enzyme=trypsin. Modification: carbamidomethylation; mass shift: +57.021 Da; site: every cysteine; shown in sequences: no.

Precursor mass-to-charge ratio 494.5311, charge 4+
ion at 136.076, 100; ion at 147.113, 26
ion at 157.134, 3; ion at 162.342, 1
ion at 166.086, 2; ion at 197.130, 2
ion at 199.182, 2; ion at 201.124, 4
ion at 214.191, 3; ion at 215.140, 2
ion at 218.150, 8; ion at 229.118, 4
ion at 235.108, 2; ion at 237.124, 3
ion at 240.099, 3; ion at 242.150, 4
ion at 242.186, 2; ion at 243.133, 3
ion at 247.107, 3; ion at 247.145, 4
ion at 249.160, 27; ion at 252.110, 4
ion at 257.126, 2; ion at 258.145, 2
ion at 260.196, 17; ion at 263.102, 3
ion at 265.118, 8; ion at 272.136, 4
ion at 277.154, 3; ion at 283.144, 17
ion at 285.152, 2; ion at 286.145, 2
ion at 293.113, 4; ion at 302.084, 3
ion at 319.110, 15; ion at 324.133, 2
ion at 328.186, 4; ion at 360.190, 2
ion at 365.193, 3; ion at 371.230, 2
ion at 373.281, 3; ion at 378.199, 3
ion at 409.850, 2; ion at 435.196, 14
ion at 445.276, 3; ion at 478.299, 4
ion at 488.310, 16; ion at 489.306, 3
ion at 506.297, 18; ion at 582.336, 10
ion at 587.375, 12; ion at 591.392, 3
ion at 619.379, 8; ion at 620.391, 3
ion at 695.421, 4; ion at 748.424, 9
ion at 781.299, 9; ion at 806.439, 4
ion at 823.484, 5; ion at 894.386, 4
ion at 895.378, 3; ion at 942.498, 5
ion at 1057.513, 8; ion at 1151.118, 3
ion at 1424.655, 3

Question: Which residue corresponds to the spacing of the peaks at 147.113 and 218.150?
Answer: For a gap of 71.037, the match is alanine (A), with residue mass 71.037.

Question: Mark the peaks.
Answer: 147.113: y1 +K, 218.150: y2 +A, 445.276: y4 +NL, 582.336: y5 +H, 695.421: y6 +I, 823.484: y7 +Q, 242.186: b2 +KL, 506.297: b4 +TY, 619.379: b5 +L, 748.424: b6 +E, 201.124: y2-NH3, 214.191: a2, 478.299: a4, 197.130: LT-H2O internal, 215.140: LT internal, 237.124: TY-CO internal, 242.150: LQ internal, 243.133: LE internal, 247.107: TY-H2O internal, 249.160: YL-CO internal, 252.110: HN internal, 257.126: QQ internal, 265.118: TY internal, 277.154: YL internal, 293.113: EY internal, 360.190: LTY-H2O internal, 365.193: IHN internal, 378.199: LTY internal, 136.076: Y immonium

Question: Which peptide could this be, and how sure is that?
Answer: KLTYLEYLQQIHNLAK (confidence 0.99)

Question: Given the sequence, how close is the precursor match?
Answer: The theoretical m/z is 494.5307, which gives an error of +0.7 ppm.

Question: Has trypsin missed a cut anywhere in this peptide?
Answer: missed=1; after K1.

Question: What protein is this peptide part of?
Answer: Type I restriction enzyme endonuclease subunit (F7218_02800, A0A7K1NZC9, Helicobacter pylori), residues 895 to 910 (not unique: other genes encoding it, 3).